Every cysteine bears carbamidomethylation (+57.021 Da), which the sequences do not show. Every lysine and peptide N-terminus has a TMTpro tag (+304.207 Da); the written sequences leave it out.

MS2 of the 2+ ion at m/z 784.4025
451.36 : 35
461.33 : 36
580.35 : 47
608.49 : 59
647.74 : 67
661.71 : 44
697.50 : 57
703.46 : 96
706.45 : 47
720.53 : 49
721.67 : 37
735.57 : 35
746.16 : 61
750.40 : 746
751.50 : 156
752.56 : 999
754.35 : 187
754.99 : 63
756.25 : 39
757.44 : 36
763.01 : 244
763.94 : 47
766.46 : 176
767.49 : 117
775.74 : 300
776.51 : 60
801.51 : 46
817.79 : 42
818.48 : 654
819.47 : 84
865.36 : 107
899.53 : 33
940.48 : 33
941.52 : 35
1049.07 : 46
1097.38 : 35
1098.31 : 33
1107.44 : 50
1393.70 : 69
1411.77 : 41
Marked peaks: 461.33 is b1 | 703.46 is b3 | 750.40 is y6 | 751.50 is y6 isotope | 775.74 is prec-H2O^2 | 801.51 is b4-NH3 | 818.48 is b4 | 819.47 is b4 isotope | 865.36 is y7 | 1107.44 is y9 | 1393.70 is b9
Ranked matches:
1) RIEDMMNQAR (0.95)
Modified residues: only the fixed ones
Precursor mass error: -1.7 ppm
Intensity explained: 46%
Bond coverage: 4 of 9

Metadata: The biological source of the sample is Rattus norvegicus. The sample: strain: Sprague Dawley; material: supraoptic nucleus (neuronal cell bodies); group: treatments mixed within TMT plex: control and 48 h water deprivation; fraction: 13. Peptides were produced with trypsin as the protease. The spectra come from Orbitrap Fusion Lumos, and fragmentation was by CID. Fragments were measured at unit resolution, so match them within 0.5 m/z.